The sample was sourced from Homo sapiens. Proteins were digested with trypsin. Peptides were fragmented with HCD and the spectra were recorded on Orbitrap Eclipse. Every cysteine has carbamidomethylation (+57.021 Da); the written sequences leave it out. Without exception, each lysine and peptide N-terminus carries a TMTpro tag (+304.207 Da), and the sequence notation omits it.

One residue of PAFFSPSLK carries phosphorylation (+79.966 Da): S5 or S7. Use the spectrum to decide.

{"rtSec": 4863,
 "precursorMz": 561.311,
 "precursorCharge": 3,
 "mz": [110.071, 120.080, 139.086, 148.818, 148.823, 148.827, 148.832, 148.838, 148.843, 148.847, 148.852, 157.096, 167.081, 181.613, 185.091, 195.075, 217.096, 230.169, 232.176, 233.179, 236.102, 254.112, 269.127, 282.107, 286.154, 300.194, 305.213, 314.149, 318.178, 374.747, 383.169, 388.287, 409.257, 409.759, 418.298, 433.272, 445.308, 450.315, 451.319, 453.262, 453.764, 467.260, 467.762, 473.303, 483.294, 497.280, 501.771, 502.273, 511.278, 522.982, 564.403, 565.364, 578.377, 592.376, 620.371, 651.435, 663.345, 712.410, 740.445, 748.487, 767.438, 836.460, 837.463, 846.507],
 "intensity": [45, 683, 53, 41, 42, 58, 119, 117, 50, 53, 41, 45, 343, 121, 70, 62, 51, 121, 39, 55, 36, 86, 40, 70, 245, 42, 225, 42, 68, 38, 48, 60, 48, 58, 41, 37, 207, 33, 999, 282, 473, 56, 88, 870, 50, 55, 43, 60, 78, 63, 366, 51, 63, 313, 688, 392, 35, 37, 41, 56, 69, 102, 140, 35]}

y4++ at 374.747, y3 at 651.435 and y4 at 748.487 will fit S5 but will not fit S7. The residue carrying it is S5: PAFFS[Phospho]PSLK.

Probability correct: 99%
Explained peaks:
451.319 y1 +K
564.403 y2 +L
651.435 y3 +S
748.487 y4 +P
374.747 y4++
473.303 b2 +PA
620.371 b3 +F
767.438 b4 +F
409.257 y5-H3PO4++
836.460 b5-H3PO4
445.308 a2
592.376 a3
157.096 internal-PS-CO
167.081 internal-PS-H2O
185.091 internal-PS
120.080 imm. F
305.213 tag ion